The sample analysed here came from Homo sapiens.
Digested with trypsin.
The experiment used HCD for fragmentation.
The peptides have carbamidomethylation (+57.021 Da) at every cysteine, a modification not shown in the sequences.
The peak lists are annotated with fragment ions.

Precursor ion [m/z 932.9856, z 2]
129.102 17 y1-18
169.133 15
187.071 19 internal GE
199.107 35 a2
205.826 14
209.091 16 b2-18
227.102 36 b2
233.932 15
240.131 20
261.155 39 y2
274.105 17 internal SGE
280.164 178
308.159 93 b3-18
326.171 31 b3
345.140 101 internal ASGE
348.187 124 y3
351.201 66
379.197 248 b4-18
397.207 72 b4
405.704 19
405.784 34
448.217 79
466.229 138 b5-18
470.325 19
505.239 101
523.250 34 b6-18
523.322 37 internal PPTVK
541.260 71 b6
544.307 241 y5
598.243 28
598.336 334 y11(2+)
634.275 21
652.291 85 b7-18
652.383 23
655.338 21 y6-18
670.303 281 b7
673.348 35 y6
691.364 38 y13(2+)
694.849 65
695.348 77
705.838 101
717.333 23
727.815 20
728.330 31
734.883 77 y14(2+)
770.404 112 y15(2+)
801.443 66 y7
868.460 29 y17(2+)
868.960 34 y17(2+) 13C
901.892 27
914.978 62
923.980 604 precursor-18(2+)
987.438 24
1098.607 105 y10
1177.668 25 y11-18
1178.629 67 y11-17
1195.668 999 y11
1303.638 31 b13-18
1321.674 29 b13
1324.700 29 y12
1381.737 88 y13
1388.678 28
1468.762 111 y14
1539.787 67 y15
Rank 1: EPVASGEPPTVKEPVSNK
Conf.: firm, 99%
Modified residues: none; Formula: C81H133N21O29; Precursor error: -0.6 ppm; Backbone bonds with an ion: 13 of 17; Source protein: Beta-taxilin (TXLNB, Q8N3L3); Species: Homo sapiens; Precursor neutral mass: 1863.957 Da